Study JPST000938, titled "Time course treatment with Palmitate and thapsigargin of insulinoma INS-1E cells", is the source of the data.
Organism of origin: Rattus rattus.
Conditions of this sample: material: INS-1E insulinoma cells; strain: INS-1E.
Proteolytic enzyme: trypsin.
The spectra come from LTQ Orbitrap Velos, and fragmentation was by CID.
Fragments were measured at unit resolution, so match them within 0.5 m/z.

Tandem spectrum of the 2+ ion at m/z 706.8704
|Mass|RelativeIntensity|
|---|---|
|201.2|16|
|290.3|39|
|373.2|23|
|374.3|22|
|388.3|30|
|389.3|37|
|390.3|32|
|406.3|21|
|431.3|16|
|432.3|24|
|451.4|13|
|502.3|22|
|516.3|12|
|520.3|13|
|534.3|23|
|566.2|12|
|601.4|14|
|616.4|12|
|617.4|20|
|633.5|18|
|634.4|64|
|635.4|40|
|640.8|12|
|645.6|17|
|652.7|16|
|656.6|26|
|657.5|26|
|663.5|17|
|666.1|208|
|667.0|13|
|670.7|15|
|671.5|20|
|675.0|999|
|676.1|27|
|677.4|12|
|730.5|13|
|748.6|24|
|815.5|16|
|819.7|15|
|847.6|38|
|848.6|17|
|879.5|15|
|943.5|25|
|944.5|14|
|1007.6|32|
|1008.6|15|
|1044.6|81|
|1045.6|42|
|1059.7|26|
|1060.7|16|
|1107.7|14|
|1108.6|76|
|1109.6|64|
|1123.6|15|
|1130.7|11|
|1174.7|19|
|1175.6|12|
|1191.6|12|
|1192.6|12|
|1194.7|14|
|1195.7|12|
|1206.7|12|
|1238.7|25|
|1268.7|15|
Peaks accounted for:
290.3 y2 +DR
1007.6 y8
406.3 b1 +(+304.21)-T
534.3 b2 +Q
748.6 b4 +TL
847.6 b5 +V
1238.7 b8 +M(+15.99)ED
848.6 b5 13C
1008.6 y8 13C
Likeliest peptide: (+304.21)-TQTLVM(+15.99)EDR
ID confidence: very likely, 90%
Modified residues: an iTRAQ 8-plex tag on the N-terminus and oxidation on M6
Formula: C51[13C]7H101N16[15N]O21S
Calculated mass: 1411.7284 Da
Intensity explained: 9%
Bonds covered: 6 of 8
Residues the ladder does not order: T3-L4, M6-E7